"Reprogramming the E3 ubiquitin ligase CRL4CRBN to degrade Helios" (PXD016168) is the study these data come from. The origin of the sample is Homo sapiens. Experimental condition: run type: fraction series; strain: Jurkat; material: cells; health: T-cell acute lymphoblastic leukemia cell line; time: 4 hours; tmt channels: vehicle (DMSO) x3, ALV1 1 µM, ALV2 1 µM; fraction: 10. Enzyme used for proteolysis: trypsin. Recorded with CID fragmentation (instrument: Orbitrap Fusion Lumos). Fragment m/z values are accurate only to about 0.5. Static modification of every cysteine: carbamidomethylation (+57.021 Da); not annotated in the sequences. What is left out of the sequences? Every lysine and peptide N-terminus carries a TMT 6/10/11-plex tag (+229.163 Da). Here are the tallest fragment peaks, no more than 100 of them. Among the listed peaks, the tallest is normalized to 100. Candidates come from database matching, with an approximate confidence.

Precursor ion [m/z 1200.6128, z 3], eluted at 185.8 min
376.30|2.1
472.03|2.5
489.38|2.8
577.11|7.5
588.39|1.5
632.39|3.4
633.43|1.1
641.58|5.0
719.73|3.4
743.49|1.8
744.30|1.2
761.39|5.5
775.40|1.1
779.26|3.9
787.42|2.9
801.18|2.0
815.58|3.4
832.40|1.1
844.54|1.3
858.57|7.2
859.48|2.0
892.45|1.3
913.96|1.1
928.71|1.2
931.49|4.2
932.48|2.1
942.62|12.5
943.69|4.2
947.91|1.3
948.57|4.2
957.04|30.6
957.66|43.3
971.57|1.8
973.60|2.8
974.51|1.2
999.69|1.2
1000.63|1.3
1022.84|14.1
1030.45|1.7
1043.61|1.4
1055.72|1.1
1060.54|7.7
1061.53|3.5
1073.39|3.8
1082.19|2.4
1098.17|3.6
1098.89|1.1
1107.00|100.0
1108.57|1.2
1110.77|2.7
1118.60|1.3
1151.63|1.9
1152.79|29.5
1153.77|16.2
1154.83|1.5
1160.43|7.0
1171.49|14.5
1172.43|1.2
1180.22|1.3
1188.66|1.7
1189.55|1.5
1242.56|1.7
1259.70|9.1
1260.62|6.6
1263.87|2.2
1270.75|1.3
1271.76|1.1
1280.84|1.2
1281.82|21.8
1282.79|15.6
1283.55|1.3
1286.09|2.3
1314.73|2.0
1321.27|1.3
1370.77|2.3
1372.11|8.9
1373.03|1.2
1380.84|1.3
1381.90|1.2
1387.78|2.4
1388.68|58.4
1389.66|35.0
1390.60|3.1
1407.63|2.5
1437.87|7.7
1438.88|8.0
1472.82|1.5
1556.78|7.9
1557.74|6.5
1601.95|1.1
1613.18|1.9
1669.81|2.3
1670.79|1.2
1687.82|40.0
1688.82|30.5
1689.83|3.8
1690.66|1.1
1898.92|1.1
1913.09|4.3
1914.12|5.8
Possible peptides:
* EEEGLAN(+0.98)GSAAEPAMPNTYGVEPLPQEVLK	95%
Chemical formula: C152[13C]8H253N35[15N]2O54S | Monoisotopic mass: 3598.8118 Da | Intensity explained: 76% | Bonds covered: 16 of 29 | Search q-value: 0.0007 | Protein: DNA replication licensing factor MCM2 (MCM2, P49736) | Location: 692-721 | Measured neutral mass: 3598.817 Da | Residues whose order the peaks leave open: E1-L5, G8-A11, P13-A14, P16-N17, P23-L24, P25-V28
Fragment assignments:
- y1, 376.30
- y6^2, 472.03
- y2, 489.38
- y8^2, 577.11
- y9^2, 641.58
- b5, 787.42
- y12^2, 801.18
- b6, 858.57
- b6 iso1, 859.48
- y6, 942.62
- y6 iso1, 943.69
- y15^2, 957.04
- b7, 973.60
- b7 iso1, 974.51
- y16^2, 1022.84
- b19^2, 1082.19
- y18^2, 1107.00
- b20^2, 1110.77
- y8, 1152.79
- y8 iso1, 1153.77
- y19^2 or b10-NH3, 1171.49
- b11, 1259.70
- b11 iso1, 1260.62
- y9-H2O, 1263.87
- y9, 1281.82
- y9 iso1, 1282.79
- b12-H2O, 1370.77
- y24^2, 1372.11
- b12, 1388.68
- b12 iso1, 1389.66
- y11, 1437.87
- y11 iso1, 1438.88
- b14, 1556.78
- b14 iso1, 1557.74
- b15-H2O, 1669.81
- b15, 1687.82
- b15 iso1, 1688.82
- b17, 1898.92
- y15, 1913.09
- y15 iso1, 1914.12